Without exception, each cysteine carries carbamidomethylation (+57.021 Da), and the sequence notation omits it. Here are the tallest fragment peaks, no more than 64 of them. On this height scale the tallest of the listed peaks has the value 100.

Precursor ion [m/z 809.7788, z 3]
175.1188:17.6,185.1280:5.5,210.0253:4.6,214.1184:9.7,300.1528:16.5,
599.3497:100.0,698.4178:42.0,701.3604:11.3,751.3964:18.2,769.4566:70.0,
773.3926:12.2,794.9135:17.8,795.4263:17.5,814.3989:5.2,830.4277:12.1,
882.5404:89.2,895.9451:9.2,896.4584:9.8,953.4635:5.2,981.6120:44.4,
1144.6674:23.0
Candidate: AIDAKDAEKAQAAYVLAVPVIDR (probable, 90%)
PTMs: none | Molecular formula: C108H179N29O34 | Theoretical neutral mass: 2426.3169 Da | Mass error: -1.0 ppm | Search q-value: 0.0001 | Organism: Pseudomonas putida | Observed mass: 2426.315 Da | Residues the ladder does not order: A1-I2, A4-E8, K9-A13, P19-D22
Annotated peaks: y1+ = 175.1188, b2+ = 185.1280, b3+ = 300.1528, y5+ = 599.3497, y6+ = 698.4178, y7+ = 769.4566, b15++ = 773.3926, b8+ = 814.3989, y8+ = 882.5404, y9+ = 981.6120, y10+ = 1144.6674

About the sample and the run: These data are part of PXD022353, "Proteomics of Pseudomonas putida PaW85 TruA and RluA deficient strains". This one is from Pseudomonas putida KT2440. The sample: strain: PaW85 (KT2440 isogenic); material: whole cells; genotype: truA deletion; medium: M9 glucose + casamino acids; time: mid-log phase. The sample was digested using trypsin. Acquired on LTQ Orbitrap XL.